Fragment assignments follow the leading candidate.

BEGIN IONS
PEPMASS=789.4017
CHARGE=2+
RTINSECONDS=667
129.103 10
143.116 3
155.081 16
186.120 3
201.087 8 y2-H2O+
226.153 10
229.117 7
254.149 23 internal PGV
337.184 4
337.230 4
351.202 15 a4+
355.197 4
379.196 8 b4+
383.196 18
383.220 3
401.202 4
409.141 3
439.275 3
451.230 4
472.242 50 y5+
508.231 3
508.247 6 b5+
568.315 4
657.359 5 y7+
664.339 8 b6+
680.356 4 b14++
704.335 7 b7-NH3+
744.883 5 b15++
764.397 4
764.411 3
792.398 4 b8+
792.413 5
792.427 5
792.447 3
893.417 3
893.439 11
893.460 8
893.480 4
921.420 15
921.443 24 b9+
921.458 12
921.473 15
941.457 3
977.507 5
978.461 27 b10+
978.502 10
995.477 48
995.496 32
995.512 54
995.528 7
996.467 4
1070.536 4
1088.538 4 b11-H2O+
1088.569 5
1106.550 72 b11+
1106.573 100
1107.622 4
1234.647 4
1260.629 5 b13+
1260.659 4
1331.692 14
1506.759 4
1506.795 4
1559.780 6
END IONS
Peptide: (-17.03)-QPGLERGAEGKPGVEA, 0.99
Chemical formula: C67H108N20O24; Calculated monoisotopic mass: 1576.7845 Da; Precursor error: +2.7 ppm; Matched intensity: 35%; Backbone bonds with an ion: 10 of 15; Protein: Next to BRCA1 gene 1 protein (NBR1, Q14596); Residues: 757-772; Neutral mass: 1576.789 Da; Residues the ladder does not order: Q1-L4, G7-A8, P12-G13

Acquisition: The material is from Homo sapiens. Sample details: run type: fraction series; strain: IHW09090; material: HLA-homozygous B lymphoblastoid cells; medium: RPMI with 15% fetal bovine serum and sodium pyruvate; extract: HLA-DQ-bound peptides (SPVL3 antibody affinity eluate); fraction: RP-HPLC fraction 18. There was no protease digestion in this experiment. Mass spectrometer: TripleTOF 5600.